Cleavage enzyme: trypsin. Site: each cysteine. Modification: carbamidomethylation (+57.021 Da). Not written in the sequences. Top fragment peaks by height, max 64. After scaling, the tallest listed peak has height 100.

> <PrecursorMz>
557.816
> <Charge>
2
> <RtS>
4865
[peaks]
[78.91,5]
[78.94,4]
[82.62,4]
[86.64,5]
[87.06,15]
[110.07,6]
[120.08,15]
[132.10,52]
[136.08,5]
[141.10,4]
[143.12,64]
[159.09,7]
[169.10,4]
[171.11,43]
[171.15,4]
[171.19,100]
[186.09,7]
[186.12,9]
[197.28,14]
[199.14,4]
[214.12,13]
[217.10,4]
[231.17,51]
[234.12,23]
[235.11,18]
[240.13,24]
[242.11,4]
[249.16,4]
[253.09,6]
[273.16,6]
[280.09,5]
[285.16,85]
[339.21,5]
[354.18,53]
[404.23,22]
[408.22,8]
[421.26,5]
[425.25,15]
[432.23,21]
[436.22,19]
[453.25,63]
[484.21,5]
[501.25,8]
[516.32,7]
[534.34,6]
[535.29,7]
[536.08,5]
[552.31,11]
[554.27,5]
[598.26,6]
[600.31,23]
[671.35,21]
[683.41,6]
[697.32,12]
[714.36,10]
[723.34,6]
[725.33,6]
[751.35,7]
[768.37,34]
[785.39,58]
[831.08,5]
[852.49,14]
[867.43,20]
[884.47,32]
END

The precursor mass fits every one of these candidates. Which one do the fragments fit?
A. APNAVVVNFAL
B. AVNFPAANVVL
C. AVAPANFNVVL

AVNFPAANVVL (B). Ion types: b and y; matched: 5 for A, 10 for B and 7 for C.

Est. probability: 0.99
Labelled peaks: immonium N = 87.06, immonium F = 120.08, y1+ = 132.10, int PA-CO = 141.10, a2+ = 143.12, int PA = 169.10, b2+ = 171.11, int VV-CO = 171.15, int AN = 186.09, int VN-CO = 186.12, int VV = 199.14, int VN = 214.12, y2+ = 231.17, int PAA = 240.13, b3+ = 285.16, int PAAN = 354.18, a4+ = 404.23, b4+ = 432.23, int PAANV = 453.25, int PAANVV = 552.31, b6+ = 600.31, b7+ = 671.35, y7+ = 683.41, b8-NH3+ = 768.37, b8+ = 785.39, b9-NH3+ = 867.43, b9+ = 884.47